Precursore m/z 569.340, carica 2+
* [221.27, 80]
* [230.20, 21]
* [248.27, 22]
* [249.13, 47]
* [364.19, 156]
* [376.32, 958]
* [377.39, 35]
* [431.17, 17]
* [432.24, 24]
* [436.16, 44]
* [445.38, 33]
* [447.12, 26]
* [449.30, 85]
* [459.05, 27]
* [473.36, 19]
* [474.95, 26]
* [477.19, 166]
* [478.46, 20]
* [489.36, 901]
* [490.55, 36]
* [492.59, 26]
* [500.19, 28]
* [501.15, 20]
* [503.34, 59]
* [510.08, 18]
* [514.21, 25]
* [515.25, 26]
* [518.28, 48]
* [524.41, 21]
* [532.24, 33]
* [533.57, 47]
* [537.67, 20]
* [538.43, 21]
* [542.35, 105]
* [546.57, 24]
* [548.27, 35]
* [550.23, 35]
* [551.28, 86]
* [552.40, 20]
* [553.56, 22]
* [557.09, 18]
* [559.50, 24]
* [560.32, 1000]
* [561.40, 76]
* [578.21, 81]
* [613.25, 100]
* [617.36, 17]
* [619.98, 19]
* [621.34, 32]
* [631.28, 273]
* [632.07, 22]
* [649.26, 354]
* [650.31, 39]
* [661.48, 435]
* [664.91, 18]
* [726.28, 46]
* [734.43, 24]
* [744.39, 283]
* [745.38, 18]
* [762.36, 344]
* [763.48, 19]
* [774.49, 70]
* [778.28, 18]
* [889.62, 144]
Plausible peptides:
#1 TFDLTALK[TMT6plex], probability 0.99
Modified residues: a TMT 6/10/11-plex tag on K8
Calculated mass: 1136.6644 Da
Bonds covered: 6 of 7
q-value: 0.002
Species: Paratrimastix pyriformis
Observed mass: 1136.665 Da
Residues the ladder does not order: T1-F2
Explained peaks:
249.13: b_2
364.19: b_3
376.32: y_1
377.39: y_1 M+1
449.30: a_4
477.19: b_4
489.36: y_2
490.55: y_2 M+1
542.35: y_3-H2O
550.23: a_5
578.21: b_5
621.34: a_6
631.28: b_6-H2O
649.26: b_6
650.31: b_6 M+1
661.48: y_4
734.43: a_7
744.39: b_7-H2O
762.36: b_7
763.48: b_7 M+1
774.49: y_5
889.62: y_6

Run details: The specimen is from Paratrimastix pyriformis. The digesting enzyme was trypsin. Instrument: Orbitrap Fusion (fragmentation by CID). Fragment masses are of low resolution, good to about 0.5 m/z.